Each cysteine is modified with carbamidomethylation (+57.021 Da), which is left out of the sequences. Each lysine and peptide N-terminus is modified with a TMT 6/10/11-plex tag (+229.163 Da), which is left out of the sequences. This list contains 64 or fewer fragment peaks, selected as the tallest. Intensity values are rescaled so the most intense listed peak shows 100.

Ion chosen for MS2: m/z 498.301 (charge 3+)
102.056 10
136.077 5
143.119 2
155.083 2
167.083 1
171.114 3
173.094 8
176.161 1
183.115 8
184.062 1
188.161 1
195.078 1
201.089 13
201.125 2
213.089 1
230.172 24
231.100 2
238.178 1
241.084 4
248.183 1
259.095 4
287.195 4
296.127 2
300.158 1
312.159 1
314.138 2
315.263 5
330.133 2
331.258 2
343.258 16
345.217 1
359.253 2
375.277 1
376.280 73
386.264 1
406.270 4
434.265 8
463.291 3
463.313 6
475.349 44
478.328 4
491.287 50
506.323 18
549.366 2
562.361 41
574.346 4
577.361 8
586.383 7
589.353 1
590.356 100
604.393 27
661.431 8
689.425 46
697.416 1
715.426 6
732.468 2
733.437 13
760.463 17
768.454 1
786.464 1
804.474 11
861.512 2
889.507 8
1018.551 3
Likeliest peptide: GFGVVAEEVK
How sure: 99%
Lower-ranked matches: none
PTMs: only the fixed ones; Chemical formula: C63[13C]8H115N13[15N]2O19; Monoisotopic mass: 1491.8703 Da; Cleavages seen: 9 of 9; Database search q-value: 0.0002; Source protein: Methyl-accepting chemotaxis sensory transducer (Dhaf_4393, B8FVJ6); Protein positions: 302-311; Species: Desulfitobacterium hafniense; Neutral mass: 1491.881 Da; Order taken from the database: none
Ion assignments: y1 +K at 376.280; y2 +V at 475.349; y2^2+ at 238.178; y3 +E at 604.393; y4 +E at 733.437; y5 +A at 804.474; b1 +G at 287.195; b2 +F at 434.265; b3 +G at 491.287; b4 +V at 590.356; b5 +V at 689.425; b6 +A at 760.463; b7 +E at 889.507; b8 +E at 1018.551; y1-NH3 at 359.253; y3-H2O at 586.383; y4-H2O at 715.426; y5-H2O at 786.464; a2 at 406.270; a3 at 463.291; a4 at 562.361; a5 at 661.431; a6 at 732.468; a7 at 861.512; int. VA-CO at 143.119; int. VA at 171.114; int. AE-CO at 173.094; int. AE at 201.089; int. EE-CO at 231.100; int. EE-H2O at 241.084; int. EE at 259.095; int. VAE at 300.158; int. AEE at 330.133; imm(E) at 102.056; intact tag at 230.172

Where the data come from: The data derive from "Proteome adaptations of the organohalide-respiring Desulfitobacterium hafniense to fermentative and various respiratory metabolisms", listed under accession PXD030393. Sample origin: Desulfitobacterium hafniense DCB-2. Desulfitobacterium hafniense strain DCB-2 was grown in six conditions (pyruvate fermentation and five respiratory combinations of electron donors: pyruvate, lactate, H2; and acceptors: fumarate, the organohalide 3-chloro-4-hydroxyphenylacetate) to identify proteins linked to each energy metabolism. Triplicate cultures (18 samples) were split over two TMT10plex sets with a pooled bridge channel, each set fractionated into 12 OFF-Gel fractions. Sample details: strain: DCB-2; material: cells; extract: OFF-Gel peptide fraction; fraction: 02. Proteins were proteolysed with trypsin. Acquisition details: instrument Orbitrap Fusion Lumos, fragmentation HCD.